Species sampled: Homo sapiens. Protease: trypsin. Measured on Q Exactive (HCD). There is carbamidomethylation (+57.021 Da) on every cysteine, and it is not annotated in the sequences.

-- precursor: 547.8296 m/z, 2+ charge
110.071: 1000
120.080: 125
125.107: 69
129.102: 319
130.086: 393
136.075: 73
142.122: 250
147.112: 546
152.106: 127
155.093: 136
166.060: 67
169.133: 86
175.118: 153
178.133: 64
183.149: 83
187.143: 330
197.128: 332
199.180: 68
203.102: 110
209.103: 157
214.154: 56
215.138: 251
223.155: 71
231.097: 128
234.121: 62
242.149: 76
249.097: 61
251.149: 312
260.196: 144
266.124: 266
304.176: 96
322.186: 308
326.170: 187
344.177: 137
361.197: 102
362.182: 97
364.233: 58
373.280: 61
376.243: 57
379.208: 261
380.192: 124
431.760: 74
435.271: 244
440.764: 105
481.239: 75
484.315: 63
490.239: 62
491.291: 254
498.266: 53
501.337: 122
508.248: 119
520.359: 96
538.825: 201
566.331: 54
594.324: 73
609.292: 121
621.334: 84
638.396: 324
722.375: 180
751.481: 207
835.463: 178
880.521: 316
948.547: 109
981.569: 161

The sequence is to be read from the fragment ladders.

The precursor at m/z 547.8296, charge 2+, has a neutral mass of 1093.645 Da.

y series, reading in from the C-terminus, initial value water plus a proton (19.018):
y1 147.112: +128.094 = K
y2 260.196: +113.084 = L/I
y3 373.280: +113.084 = L/I
y4 501.337: +128.057 = Q
y5 638.396: +137.059 = H
y6 751.481: +113.085 = L/I
y7 880.521: +129.040 = E
y8 981.569: +101.048 = T
MH+ - last y ion: 113.08 = L/I

b ladder as read from the N-terminus, with a proton (1.007) as the base:
b2 215.138: +214.131 = a mass that would fit L/I + T
b3 344.177: +129.039 = E
b5 594.324: +250.147 = a mass that would fit H + L/I
b6 722.375: +128.051 = Q
b7 835.463: +113.088 = L/I
b8 948.547: +113.084 = L/I
From the final b ion to the whole peptide (MH+ minus water): 128.09 = K

LTELHQLIK matches; calculated mass 1093.650 Da. The mass differences alone cannot distinguish L from I.

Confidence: 99%
Identified fragments:
* 110.071 = imm. H
* 147.112 = y(1)
* 130.086 = y(1)-NH3
* 197.128 = b(2)-H2O
* 187.143 = a(2)
* 638.396 = y(5)
* 129.102 = y(1)-H2O
* 880.521 = y(7)
* 251.149 = internal-LH
* 266.124 = internal-HQ
* 379.208 = internal-LHQ
* 491.291 = y(8)^2
* 215.138 = b(2)
* 751.481 = y(6)
* 538.825 = precursor-H2O^2
* 326.170 = b(3)-H2O
* 722.375 = b(6)
* 835.463 = b(7)
* 981.569 = y(8)
* 260.196 = y(2)
* 344.177 = b(3)
* 231.097 = internal-TE
* 380.192 = internal-ELH
* 501.337 = y(4)
* 508.248 = internal-ELHQ
* 203.102 = internal-TE-CO
* 948.547 = b(8)
* 440.764 = y(7)^2
* 362.182 = internal-ELH-H2O
* 242.149 = internal-QL
* 481.239 = internal-TELH
* 431.760 = y(7)-H2O^2
* 594.324 = b(5)
* 223.155 = internal-LH-CO
* 484.315 = y(4)-NH3
* 373.280 = y(3)
* 376.243 = y(6)^2
* 214.154 = internal-QL-CO
* 566.331 = a(5)